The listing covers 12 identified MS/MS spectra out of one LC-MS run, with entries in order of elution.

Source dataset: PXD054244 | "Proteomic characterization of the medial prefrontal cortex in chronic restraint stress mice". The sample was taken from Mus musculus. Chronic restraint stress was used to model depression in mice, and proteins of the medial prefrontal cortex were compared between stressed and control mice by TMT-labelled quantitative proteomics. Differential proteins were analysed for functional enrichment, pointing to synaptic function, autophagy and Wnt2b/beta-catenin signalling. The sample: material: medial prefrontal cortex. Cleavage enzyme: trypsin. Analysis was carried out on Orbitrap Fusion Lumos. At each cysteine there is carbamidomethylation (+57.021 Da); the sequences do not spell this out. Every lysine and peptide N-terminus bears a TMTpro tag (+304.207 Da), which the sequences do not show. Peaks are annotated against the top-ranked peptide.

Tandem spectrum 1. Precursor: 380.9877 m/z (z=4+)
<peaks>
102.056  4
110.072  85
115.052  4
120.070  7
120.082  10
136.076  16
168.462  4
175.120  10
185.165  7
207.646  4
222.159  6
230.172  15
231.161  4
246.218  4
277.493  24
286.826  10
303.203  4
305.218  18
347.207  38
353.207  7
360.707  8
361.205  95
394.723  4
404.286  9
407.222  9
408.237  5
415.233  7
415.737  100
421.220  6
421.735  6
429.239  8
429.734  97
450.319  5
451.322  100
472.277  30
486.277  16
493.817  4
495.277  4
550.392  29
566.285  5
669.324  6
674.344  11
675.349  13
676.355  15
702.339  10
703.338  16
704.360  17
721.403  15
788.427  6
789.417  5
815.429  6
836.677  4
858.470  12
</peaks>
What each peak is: y1 at 451.322; y2 at 550.392; b1++ at 231.161; b3 at 721.403; b3++ at 361.205; b4 at 858.470; b4++ at 429.734; b4+++ at 286.826; b5++ at 486.277; b4-NH3++ at 421.220; Imm-E at 102.056; Imm-H at 110.072; cleaved tag at 305.218
Candidate: RMEHLVK (95%)
Intensity explained: 51%; Backbone bonds with an ion: 5 of 6

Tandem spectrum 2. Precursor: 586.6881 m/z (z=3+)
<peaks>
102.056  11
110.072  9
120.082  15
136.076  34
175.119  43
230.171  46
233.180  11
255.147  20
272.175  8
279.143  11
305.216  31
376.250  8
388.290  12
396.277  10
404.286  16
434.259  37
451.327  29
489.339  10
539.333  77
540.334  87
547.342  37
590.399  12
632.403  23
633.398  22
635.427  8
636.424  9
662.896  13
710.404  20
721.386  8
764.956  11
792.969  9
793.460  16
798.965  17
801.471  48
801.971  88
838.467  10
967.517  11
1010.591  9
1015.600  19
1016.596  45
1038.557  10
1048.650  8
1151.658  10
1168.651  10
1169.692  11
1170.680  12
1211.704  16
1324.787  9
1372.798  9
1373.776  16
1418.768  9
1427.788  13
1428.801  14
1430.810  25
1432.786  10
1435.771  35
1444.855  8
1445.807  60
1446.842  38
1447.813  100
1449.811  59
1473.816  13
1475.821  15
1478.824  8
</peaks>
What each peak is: y1 at 175.119; y4++ at 396.277; y6 at 1048.650; y7 at 1211.704; y8 at 1324.787; y8++ at 662.896; b1 at 434.259; b2 at 547.342; b3 at 710.404; b4 at 838.467; b5 at 967.517; b6 at 1038.557; y2-NH3 at 590.399; Imm-E at 102.056; Imm-Y at 136.076; cleaved tag at 305.216
Candidate: EIYQEALKR (99%)
Intensity explained: 21%; Backbone bonds with an ion: 7 of 8

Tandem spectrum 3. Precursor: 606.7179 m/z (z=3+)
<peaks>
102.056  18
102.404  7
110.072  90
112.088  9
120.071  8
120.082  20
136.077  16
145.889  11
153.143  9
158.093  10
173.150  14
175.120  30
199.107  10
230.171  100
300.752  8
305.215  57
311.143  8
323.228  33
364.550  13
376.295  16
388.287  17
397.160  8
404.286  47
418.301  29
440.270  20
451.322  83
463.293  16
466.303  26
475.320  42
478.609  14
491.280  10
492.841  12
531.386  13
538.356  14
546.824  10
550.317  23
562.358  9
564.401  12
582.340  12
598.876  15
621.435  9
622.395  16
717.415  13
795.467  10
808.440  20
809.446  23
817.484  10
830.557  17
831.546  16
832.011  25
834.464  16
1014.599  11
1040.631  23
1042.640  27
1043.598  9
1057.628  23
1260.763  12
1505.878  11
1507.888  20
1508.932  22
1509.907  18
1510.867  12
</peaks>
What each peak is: y1 at 451.322; y3++ at 492.841; y5++ at 598.876; b1 at 404.286; b2 at 475.320; b3 at 622.395; b5 at 834.464; a1 at 376.295; Imm-F at 120.082; cleaved tag at 305.215
Candidate: VAFPDTKK (95%)
Intensity explained: 25%; Backbone bonds with an ion: 5 of 7

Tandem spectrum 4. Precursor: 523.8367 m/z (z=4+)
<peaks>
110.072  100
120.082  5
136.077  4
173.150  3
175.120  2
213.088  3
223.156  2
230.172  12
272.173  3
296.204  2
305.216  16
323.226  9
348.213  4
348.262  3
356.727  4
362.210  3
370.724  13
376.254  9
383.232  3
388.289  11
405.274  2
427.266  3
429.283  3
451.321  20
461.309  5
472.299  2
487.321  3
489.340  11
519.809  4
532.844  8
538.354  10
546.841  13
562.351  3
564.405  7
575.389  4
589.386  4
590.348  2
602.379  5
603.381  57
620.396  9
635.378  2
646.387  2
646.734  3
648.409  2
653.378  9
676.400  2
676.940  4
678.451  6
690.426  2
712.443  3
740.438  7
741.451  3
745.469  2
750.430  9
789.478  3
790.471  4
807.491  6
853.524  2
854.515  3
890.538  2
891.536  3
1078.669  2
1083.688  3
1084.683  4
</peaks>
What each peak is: y1 at 451.321; y2 at 564.405; y3 at 678.451; y4 at 807.491; y5++ at 620.396; y6++ at 676.940; y7++ at 745.469; b1 at 376.254; b2 at 489.340; b3 at 603.381; b4 at 740.438; b4++ at 370.724; b5 at 853.524; b5++ at 427.266; b6+++ at 429.283; b7+++ at 472.299; y4-H2O at 789.478; y4-NH3 at 790.471; b4-NH3++ at 362.210; a1 at 348.262; a3 at 575.389; a4 at 712.443; internal KE at 562.351; internal KEN at 676.400; Imm-H at 110.072; cleaved tag at 305.216
Candidate: ALNHLKENLK (99%)
Intensity explained: 64%; Backbone bonds with an ion: 9 of 9

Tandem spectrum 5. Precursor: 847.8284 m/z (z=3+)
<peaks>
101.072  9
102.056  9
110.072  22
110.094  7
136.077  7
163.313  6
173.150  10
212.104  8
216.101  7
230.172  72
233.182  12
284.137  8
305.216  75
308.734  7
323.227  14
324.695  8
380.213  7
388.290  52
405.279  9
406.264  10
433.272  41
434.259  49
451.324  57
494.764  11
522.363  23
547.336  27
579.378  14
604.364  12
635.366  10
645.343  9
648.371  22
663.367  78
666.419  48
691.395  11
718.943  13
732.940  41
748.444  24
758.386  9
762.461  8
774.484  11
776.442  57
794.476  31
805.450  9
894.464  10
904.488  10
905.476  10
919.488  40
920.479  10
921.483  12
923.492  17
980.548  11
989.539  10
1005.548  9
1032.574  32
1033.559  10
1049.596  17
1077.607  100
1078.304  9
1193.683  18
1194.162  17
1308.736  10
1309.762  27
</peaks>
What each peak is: y1 at 451.324; y2 at 579.378; y3 at 666.419; y4 at 794.476; y5 at 980.548; y6 at 1077.607; b1 at 434.259; b2 at 547.336; b3 at 604.364; b4 at 691.395; b6 at 805.450; b7 at 919.488; b8 at 1032.574; b9++ at 732.940; y13-NH3++ at 989.539; a1 at 406.264; Imm-Q at 101.072; Imm-E at 102.056; cleaved tag at 305.216
Candidate: ELGSGGNLKPWQSQK (99%)
Intensity explained: 44%; Backbone bonds with an ion: 13 of 14

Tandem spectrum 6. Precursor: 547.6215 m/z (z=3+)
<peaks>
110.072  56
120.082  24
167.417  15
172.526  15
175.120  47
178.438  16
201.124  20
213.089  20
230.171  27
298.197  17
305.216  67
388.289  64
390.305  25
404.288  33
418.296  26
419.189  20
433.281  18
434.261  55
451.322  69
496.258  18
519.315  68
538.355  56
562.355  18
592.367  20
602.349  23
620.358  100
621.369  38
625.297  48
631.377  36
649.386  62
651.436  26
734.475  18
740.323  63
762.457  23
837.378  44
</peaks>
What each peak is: y1 at 175.120; y4 at 496.258; y5 at 625.297; y6 at 740.323; y7 at 837.378; y7++ at 419.189; b1 at 404.288; b2 at 519.315; b3 at 620.358; b3-H2O at 602.349; a3 at 592.367; Imm-F at 120.082; cleaved tag at 305.216
Candidate: VDTIAPDESFSR (99%)
Intensity explained: 44%; Backbone bonds with an ion: 8 of 11

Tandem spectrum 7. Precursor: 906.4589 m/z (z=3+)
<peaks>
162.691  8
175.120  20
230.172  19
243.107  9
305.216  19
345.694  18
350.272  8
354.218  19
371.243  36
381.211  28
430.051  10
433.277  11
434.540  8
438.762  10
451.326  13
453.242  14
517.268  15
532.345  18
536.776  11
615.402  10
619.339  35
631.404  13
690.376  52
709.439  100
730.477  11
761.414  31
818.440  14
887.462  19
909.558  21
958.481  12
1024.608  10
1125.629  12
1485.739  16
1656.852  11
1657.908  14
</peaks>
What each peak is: y1 at 175.120; y3 at 371.243; y6 at 709.439; y8 at 909.558; y10 at 1125.629; y14 at 1485.739; b4 at 619.339; b5 at 690.376; b6 at 761.414; b7 at 818.440; y3-NH3 at 354.218; b8-H2O at 887.462; cleaved tag at 305.216
Candidate: GGAEAAGSAGGAAGGDMTDSIPLQPVR (90%)
Intensity explained: 58%; Backbone bonds with an ion: 10 of 26

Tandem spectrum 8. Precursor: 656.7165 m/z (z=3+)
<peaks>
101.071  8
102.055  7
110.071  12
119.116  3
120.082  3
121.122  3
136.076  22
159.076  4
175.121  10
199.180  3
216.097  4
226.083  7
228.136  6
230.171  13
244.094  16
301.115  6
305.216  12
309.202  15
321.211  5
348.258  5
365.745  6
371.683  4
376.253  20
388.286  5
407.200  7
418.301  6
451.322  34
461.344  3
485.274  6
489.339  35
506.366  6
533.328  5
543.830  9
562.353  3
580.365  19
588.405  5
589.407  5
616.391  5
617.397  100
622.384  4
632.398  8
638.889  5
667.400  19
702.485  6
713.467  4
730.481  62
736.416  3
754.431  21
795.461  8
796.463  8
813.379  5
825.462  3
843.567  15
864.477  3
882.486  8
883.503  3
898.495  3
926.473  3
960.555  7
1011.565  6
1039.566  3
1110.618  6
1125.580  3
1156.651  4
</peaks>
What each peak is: y1 at 451.322; y2 at 580.365; y3 at 667.400; y4 at 754.431; y5 at 825.462; y6 at 882.486; y8 at 1125.580; b1 at 376.253; b2 at 489.339; b3 at 617.397; b4 at 730.481; b5 at 843.567; y2-H2O at 562.353; y4-H2O at 736.416; y6-H2O at 864.477; a1 at 348.258; a2 at 461.344; a3 at 589.407; a4 at 702.485; internal AS at 159.076; internal GAS at 216.097; internal NE-H2O at 226.083; internal LN at 228.136; internal NE at 244.094; internal NEG at 301.115; Imm-Q at 101.071; Imm-E at 102.055; cleaved tag at 305.216
Candidate: AIQILNEGASSEK (99%)
Intensity explained: 66%; Backbone bonds with an ion: 11 of 12

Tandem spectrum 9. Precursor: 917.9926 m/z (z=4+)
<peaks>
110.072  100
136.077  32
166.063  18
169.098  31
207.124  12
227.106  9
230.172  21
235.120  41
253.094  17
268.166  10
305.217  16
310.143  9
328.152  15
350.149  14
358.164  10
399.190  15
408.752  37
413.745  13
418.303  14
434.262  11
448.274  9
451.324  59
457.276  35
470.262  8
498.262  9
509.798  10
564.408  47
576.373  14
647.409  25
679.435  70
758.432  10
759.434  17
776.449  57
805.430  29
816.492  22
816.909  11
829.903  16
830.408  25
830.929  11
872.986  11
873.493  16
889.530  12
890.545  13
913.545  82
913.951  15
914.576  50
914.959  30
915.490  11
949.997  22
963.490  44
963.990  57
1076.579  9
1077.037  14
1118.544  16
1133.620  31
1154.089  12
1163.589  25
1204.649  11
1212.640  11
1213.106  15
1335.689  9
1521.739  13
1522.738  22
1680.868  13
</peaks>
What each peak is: y1 at 451.324; y2 at 564.408; y3 at 679.435; y4 at 816.492; y4++ at 408.752; y5 at 913.545; y5++ at 457.276; y11++ at 759.434; b1 at 418.303; b3 at 576.373; b4 at 647.409; b5 at 776.449; b6 at 889.530; b8 at 1133.620; b9 at 1204.649; b10 at 1335.689; b12 at 1521.739; b13++ at 829.903; b15++ at 913.951; b16++ at 963.490; y5-H2O++ at 448.274; b5-H2O at 758.432; internal PA at 169.098; internal HP-CO at 207.124; internal PE at 227.106; internal HP at 235.120; internal DH at 253.094; internal PAV at 268.166; internal PET-H2O at 310.143; internal PET at 328.152; internal DHP at 350.149; internal IED at 358.164; internal PETA at 399.190; internal PETAV at 498.262; Imm-H at 110.072; Imm-Y at 136.077; cleaved tag at 305.217; b13++ isotope at 830.408; b16++ isotope at 963.990; b12 isotope at 1522.738
Candidate: LGTAEIEDAMADHPAVPETAVIGYPHDIK (90%)
Intensity explained: 73%; Backbone bonds with an ion: 18 of 28

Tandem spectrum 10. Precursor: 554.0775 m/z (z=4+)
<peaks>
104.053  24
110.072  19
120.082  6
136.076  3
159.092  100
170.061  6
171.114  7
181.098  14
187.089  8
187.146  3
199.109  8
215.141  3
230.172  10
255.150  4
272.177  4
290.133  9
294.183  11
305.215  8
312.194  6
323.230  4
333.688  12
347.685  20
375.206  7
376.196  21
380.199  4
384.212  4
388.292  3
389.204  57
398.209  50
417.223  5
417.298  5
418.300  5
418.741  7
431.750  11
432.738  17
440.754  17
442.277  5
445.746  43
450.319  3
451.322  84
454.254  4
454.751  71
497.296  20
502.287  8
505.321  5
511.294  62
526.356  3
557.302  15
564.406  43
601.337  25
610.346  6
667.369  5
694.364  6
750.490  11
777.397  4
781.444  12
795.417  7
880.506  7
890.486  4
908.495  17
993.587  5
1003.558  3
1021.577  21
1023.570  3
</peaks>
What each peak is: y1 at 451.322; y2 at 564.406; y3 at 750.490; b1 at 442.277; b2 at 557.302; b3 at 694.364; b3++ at 347.685; b4 at 795.417; b4++ at 398.209; b5 at 908.495; b5++ at 454.751; b6 at 1021.577; b6++ at 511.294; b8++ at 610.346; b4-H2O at 777.397; b4-H2O++ at 389.204; b5-H2O at 890.486; b5-H2O++ at 445.746; b6-H2O at 1003.558; b6-H2O++ at 502.287; b8-H2O++ at 601.337; a5 at 880.506; a6 at 993.587; internal PT-CO at 171.114; internal PT-H2O at 181.098; internal TL-CO at 187.146; internal PT at 199.109; internal TL at 215.141; internal IPT-H2O at 294.183; internal IPT at 312.194; Imm-M at 104.053; Imm-H at 110.072; Imm-W at 159.092; cleaved tag at 305.215
Candidate: HDHTLIPTIMWLK (99%)
Intensity explained: 77%; Backbone bonds with an ion: 10 of 12

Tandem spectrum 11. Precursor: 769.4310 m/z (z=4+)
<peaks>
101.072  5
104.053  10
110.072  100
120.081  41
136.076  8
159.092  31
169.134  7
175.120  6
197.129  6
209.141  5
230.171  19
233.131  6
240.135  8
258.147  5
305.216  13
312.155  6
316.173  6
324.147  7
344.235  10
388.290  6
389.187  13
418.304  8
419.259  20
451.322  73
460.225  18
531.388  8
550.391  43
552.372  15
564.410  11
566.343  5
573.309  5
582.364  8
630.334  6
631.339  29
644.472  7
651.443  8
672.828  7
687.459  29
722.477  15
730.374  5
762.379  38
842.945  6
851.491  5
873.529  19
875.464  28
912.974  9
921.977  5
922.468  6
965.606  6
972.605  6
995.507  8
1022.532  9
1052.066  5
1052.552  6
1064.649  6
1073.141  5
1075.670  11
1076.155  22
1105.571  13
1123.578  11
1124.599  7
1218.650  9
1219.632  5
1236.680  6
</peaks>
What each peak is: y1 at 451.322; y2 at 550.391; y3 at 687.459; y4 at 873.529; y5 at 972.605; y12++ at 851.491; b1 at 419.259; b3 at 631.339; b4 at 762.379; b5 at 875.464; b6 at 1022.532; b7 at 1123.578; b8 at 1236.680; b12++ at 842.945; b14++ at 921.977; b15++ at 995.507; b16++ at 1052.066; b7-H2O at 1105.571; b8-H2O at 1218.650; b8-NH3 at 1219.632; b14-H2O++ at 912.974; internal PV-CO at 169.134; internal PV at 197.129; internal PVD at 312.155; internal WH at 324.147; Imm-M at 104.053; Imm-H at 110.072; Imm-F at 120.081; Imm-W at 159.092; cleaved tag at 305.216
Candidate: NPDMLFTIHPVDGTFLVWHVK (99%)
Intensity explained: 67%; Backbone bonds with an ion: 16 of 20

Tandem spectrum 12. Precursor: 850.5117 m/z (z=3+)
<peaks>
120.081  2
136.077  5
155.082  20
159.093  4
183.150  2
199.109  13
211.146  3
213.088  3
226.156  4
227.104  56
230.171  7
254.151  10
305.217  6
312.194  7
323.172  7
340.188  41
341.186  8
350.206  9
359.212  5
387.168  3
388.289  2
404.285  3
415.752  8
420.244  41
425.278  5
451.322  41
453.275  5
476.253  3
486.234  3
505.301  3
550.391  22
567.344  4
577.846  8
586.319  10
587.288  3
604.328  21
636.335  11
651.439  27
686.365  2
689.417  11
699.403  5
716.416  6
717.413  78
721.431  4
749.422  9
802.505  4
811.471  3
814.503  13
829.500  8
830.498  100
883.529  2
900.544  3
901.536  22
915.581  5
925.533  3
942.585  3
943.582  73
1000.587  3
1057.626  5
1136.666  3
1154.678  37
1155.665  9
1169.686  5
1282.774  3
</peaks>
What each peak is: y1 at 451.322; y2 at 550.391; y3 at 651.439; y4 at 814.503; y5 at 901.536; y7 at 1057.626; y8 at 1154.678; y8++ at 577.846; b1 at 420.244; b3 at 604.328; b4 at 717.413; b5 at 830.498; b6 at 943.582; b8 at 1169.686; b9 at 1282.774; y5-H2O at 883.529; y8-H2O at 1136.666; b3-H2O at 586.319; b4-H2O at 699.403; a4 at 689.417; a5 at 802.505; a6 at 915.581; internal PG at 155.082; internal IP-CO at 183.150; internal PE-CO at 199.109; internal IP at 211.146; internal PE at 227.104; internal PGV at 254.151; internal IPE at 340.188; internal PGVS at 341.186; internal LIPE at 453.275; Imm-Y at 136.077; cleaved tag at 305.217
Candidate: DPSILIPELIPGVSYTVK (99%)
Intensity explained: 83%; Backbone bonds with an ion: 14 of 17